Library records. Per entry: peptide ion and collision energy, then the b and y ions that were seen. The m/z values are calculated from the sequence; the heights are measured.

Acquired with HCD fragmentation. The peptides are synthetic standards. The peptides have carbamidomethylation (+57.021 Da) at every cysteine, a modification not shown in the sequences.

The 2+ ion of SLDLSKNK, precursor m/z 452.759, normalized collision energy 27
147.113 <14.0> y1;
201.123 <34.0> b2;
261.156 <8.0> y2;
295.187 <1.0> y5++;
316.150 <23.0> b3;
352.701 <14.0> y6++;
389.251 <4.0> y3;
409.243 <13.0> y7++;
429.234 <2.0> b4;
476.283 <25.0> y4;
589.367 <20.0> y5;
704.394 <100.0> y6

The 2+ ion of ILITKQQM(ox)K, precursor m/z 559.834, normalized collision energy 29
147.113 <12.0> y1;
227.175 <100.0> b2;
294.148 <8.0> y2;
339.684 <4.0> y5++;
340.259 <10.0> b3;
390.208 <19.0> y6++;
422.207 <5.0> y3;
441.307 <6.0> b4;
446.750 <85.0> y7++;
503.292 <71.0> y8++;
550.265 <21.0> y4;
569.402 <1.0> b5;
678.360 <25.0> y5;
697.461 <4.0> b6;
779.408 <80.0> y6;
825.519 <3.0> b7;
892.492 <91.0> y7;
1005.576 <10.0> y8

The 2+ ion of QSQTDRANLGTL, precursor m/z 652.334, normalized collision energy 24
132.102 <37.2> y1;
216.098 <34.6> b2;
233.150 <100.0> y2;
290.171 <52.6> y3;
344.156 <11.5> b3;
403.255 <26.9> y4;
445.204 <6.4> b4;
451.210 <24.4> b8++;
507.752 <38.5> b9++;
517.298 <7.7> y5;
536.263 <44.9> b10++;
586.786 <100.0> b11++;
716.332 <7.7> b6;
744.436 <15.4> y7;
787.369 <12.8> b7;
859.463 <19.2> y8;
901.412 <43.6> b8;
960.511 <48.7> y9;
1014.496 <62.8> b9;
1071.518 <41.0> b10;
1088.569 <37.2> y10;
1172.565 <6.4> b11;
1175.601 <21.8> y11

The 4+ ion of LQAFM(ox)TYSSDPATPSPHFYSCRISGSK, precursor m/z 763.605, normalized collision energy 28
147.113 <3.6> y1;
242.150 <14.3> b2;
313.187 <6.0> b3;
460.255 <1.2> b4;
541.596 <4.8> y14+++;
575.279 <4.8> y15+++;
602.793 <1.2> y10++;
607.291 <7.1> b5;
631.309 <14.3> y17+++;
671.322 <4.8> y11++;
708.339 <6.0> b6;
719.848 <16.7> y12++;
763.364 <100.0> y13++;
807.414 <1.2> y7;
811.891 <58.3> y14++;
862.415 <23.8> y15++;
871.402 <4.8> b7;
894.446 <3.6> y8;
897.933 <9.5> y16++;
946.460 <45.2> y17++;
1003.973 <2.4> y18++;
1047.489 <4.8> y19++;
1057.510 <4.8> y9;
1091.005 <7.1> y20++;
1160.493 <6.0> b10;
1172.537 <2.4> y21++;
1204.578 <2.4> y10;
1223.061 <3.6> y22++

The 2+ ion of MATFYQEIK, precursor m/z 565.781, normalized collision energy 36
147.113 <28.0> y1;
203.085 <62.0> b2;
260.197 <38.0> y2;
304.133 <19.0> b3;
389.239 <26.0> y3;
517.298 <34.0> y4;
680.361 <100.0> y5;
827.430 <45.0> y6;
928.477 <56.0> y7;
999.515 <29.0> y8

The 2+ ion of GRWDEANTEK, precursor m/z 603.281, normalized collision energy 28
147.113 <66.0> y1;
214.130 <13.0> b2;
276.155 <29.0> y2;
358.162 <2.0> b6++;
377.203 <27.0> y3;
400.209 <3.0> b3;
415.183 <6.0> b7++;
465.707 <20.0> b8++;
491.246 <12.0> y4;
515.236 <45.0> b4;
530.228 <4.0> b9++;
562.283 <24.0> y5;
574.770 <2.0> y9++;
644.279 <34.0> b5;
691.326 <31.0> y6;
715.316 <33.0> b6;
806.353 <9.0> y7;
829.359 <63.0> b7;
930.406 <51.0> b8;
992.432 <19.0> y8;
1059.449 <100.0> b9

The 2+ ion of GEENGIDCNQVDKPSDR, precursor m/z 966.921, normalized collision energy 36
175.119 <30.0> y1;
187.071 <14.0> b2;
290.146 <3.0> y2;
316.114 <5.0> b3;
377.178 <5.0> y3;
474.231 <100.0> y4;
487.178 <6.0> b5;
602.326 <76.0> y5;
609.780 <7.0> y10++;
667.294 <6.0> y11++;
717.353 <27.0> y6;
752.346 <5.0> y13++;
816.421 <14.0> y7;
944.480 <8.0> y8;
1058.522 <10.0> y9;
1218.553 <16.0> y10;
1333.580 <21.0> y11;
1503.686 <2.0> y13

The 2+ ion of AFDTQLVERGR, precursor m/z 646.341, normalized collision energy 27
175.119 <4.0> y1;
219.113 <4.0> b2;
232.140 <4.0> y2;
334.140 <4.0> b3;
388.242 <16.0> y3;
429.251 <3.0> y7++;
435.187 <4.0> b4;
479.775 <100.0> y8++;
537.289 <11.0> y9++;
610.823 <3.0> y10++;
676.330 <4.0> b6;
729.437 <3.0> y6;
1117.564 <4.0> b10

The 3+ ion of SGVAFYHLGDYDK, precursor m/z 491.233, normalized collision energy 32
145.061 <30.0> b2;
147.113 <27.0> y1;
244.129 <30.0> b3;
262.140 <21.0> y2;
315.166 <4.0> b4;
424.201 <58.0> y7++;
425.203 <33.0> y3;
505.733 <46.0> y8++;
540.230 <6.0> y4;
579.267 <43.0> y9++;
597.251 <60.0> y5;
605.780 <2.0> b11++;
614.785 <100.0> y10++;
664.320 <11.0> y11++;
692.830 <15.0> y12++;
710.336 <62.0> y6;
847.394 <56.0> y7;
1010.458 <34.0> y8;
1157.526 <9.0> y9;
1228.563 <6.0> y10

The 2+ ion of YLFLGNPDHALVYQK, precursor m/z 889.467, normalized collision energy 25
147.113 <14.0> y1;
275.171 <20.0> y2;
277.155 <57.0> b2;
424.223 <55.0> b3;
438.235 <58.0> y3;
537.303 <31.0> y4;
594.329 <4.0> b5;
621.319 <19.0> b11++;
650.387 <11.0> y5;
670.854 <4.0> b12++;
677.859 <34.0> y12++;
708.372 <17.0> b6;
721.424 <5.0> y6;
751.394 <88.0> y13++;
752.385 <17.0> b13++;
807.936 <14.0> y14++;
816.414 <9.0> b14++;
858.483 <17.0> y7;
973.510 <4.0> y8;
1057.510 <5.0> b9;
1070.563 <100.0> y9;
1128.547 <9.0> b10;
1184.606 <24.0> y10;
1241.627 <94.0> y11;
1340.700 <44.0> b12;
1354.711 <20.0> y12;
1501.780 <12.0> y13;
1503.763 <20.0> b13;
1631.822 <9.0> b14

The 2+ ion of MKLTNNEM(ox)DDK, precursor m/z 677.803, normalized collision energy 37
147.113 <40.0> y1;
260.143 <100.0> b2;
262.140 <98.7> y2;
373.227 <88.0> b3;
377.167 <33.3> y3;
441.169 <5.3> y7++;
474.274 <10.7> b4;
524.202 <42.7> y4;
612.282 <16.0> y10++;
653.245 <20.0> y5;
767.288 <25.3> y6;
881.331 <40.0> y7;
982.378 <96.0> y8;
1095.462 <81.3> y9;
1208.492 <5.3> b10;
1223.557 <5.3> y10

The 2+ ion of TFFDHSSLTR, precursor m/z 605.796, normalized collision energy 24
175.119 <8.0> y1;
249.123 <43.0> b2;
276.167 <4.0> y2;
350.690 <14.0> y6++;
389.251 <2.0> y3;
396.192 <5.0> b3;
408.204 <10.0> y7++;
476.283 <11.0> y4;
481.738 <100.0> y8++;
511.219 <7.0> b4;
555.272 <24.0> y9++;
563.315 <30.0> y5;
648.278 <10.0> b5;
700.374 <27.0> y6;
735.310 <5.0> b6;
815.401 <31.0> y7;
935.426 <3.0> b8;
962.469 <50.0> y8;
1036.473 <3.0> b9